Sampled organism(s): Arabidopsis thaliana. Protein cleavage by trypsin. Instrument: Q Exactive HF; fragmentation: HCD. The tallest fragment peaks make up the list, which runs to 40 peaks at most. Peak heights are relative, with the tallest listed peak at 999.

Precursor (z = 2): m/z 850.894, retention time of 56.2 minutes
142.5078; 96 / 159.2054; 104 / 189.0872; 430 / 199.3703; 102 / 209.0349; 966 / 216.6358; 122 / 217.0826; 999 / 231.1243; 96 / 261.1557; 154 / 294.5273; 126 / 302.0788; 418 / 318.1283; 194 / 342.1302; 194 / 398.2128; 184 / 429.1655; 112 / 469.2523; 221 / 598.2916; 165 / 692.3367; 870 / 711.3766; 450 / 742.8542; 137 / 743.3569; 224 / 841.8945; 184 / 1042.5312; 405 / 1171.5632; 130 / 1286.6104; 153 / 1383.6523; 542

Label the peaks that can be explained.
261.1557 y2, 398.2128 y3, 469.2523 y4, 598.2916 y5, 711.3766 y6, 1042.5312 y9, 1171.5632 y10, 1286.6104 y11, 1383.6523 y12, 692.3367 y12(2+), 742.8542 y13(2+), 217.0826 b2, 318.1283 b3, 189.0872 a2, 841.8945 p-H2O(2+), 342.1302 internal-PDE, 743.3569 y13(2+)+i

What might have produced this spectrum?
SETPDESMLLEAHNK
Confidence: 0.99

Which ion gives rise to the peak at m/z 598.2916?
It is y5 at m/z 598.2916: the last 5 residues (EAHNK), charge 1+.

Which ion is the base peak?
The annotation at m/z 217.0826 is b2, which stands for the first 2 residues (SE), charge 1+.

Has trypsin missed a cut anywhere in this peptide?
It has none.

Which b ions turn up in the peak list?
b2 and b3.